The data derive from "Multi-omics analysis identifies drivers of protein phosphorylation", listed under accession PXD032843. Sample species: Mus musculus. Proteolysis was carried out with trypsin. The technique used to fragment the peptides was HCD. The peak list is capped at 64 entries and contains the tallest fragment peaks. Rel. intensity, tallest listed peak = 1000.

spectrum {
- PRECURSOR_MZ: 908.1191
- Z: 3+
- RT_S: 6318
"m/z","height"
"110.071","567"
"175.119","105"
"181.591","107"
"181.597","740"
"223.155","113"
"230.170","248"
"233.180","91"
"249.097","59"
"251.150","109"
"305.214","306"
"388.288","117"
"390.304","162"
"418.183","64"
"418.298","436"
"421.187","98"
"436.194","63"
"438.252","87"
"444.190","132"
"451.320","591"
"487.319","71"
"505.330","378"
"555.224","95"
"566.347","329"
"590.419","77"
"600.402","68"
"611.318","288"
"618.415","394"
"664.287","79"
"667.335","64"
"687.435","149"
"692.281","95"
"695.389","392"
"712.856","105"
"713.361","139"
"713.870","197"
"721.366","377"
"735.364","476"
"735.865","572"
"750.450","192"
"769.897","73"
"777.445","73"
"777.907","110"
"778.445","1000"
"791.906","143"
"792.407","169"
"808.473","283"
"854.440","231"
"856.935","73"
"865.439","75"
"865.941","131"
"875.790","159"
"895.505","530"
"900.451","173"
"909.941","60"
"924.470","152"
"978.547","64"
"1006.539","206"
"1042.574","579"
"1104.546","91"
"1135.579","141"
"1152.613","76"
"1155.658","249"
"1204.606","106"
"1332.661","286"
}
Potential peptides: {"[TMTpro]-LSLC[Carbamidomethyl]PMES[Phospho]QHLFSLEDK[TMTpro]": "99%"}
Elemental formula: C104[13C]14H191N24[15N]4O38PS2; Calculated mass: 2721.3404 Da; Mass error: -1.8 ppm; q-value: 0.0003; Taxon: Mus musculus; Stretches of unproven order: P5-M6, S8-H10
Assignments: b4 778.445, y1 451.320, y6 1042.574, b10-H3PO4 2+ 13C 735.865, imm(H) 110.071, y5 895.505, b10-H3PO4 2+ 735.364, b1 418.298, b3 618.415, y3 695.389, b2 505.330, y2 566.347, cleaved tag 305.214, b9-H3PO4 1332.661, y4 808.473, y7 1155.658, b6 1006.539, a4 750.450, b11-H3PO4 2+ 13C 792.407, a1 390.304, b11-H3PO4 2+ 791.906, b7 1135.579, b12-H3PO4 2+ 13C 865.941, HL-CO internal 223.155, HL internal 251.150, b8-H3PO4 1204.606, a3 590.419, b12-H3PO4 2+ 865.439, b2-H2O 487.319, b3-H2O 600.402, a6 978.547